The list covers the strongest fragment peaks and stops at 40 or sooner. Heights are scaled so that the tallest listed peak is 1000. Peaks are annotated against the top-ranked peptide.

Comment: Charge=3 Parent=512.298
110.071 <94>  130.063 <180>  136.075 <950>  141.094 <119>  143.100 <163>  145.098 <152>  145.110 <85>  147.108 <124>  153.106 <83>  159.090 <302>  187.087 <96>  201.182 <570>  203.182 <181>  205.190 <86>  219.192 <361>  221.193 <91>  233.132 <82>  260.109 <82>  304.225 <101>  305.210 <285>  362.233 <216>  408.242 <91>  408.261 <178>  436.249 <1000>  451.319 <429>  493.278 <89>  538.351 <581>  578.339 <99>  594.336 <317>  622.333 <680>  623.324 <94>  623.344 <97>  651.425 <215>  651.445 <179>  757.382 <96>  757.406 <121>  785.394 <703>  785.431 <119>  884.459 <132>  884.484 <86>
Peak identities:
451.319 y1 +K(itraq8)
538.351 y2 +S
651.425 y3 +L
436.249 b1 +(itraq8)-M
622.333 b2 +W
785.394 b3 +Y
884.459 b4 +V
408.261 a1
594.336 a2
757.406 a3
136.075 immonium Y
159.090 immonium W
305.210 intact tag
Peptide: (itraq8)-MWYVLSK(itraq8) [0.99]
Formula: C59[13C]14H115N15[15N]2O16S
Calculated monoisotopic mass: 1533.8839 Da
Cleavages seen: 6 of 6

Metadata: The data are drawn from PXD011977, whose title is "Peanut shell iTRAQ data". In terms of species, the sample is from Arachis hypogaea. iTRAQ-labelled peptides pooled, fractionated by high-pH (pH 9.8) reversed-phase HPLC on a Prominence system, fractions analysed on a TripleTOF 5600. Recorded for this sample: run type: fraction series; material: shell; extract: high-pH reversed-phase peptide fraction; itraq channels: mixed treatment conditions. Digestion protease: trypsin. The mass spectrometer was TripleTOF 5600.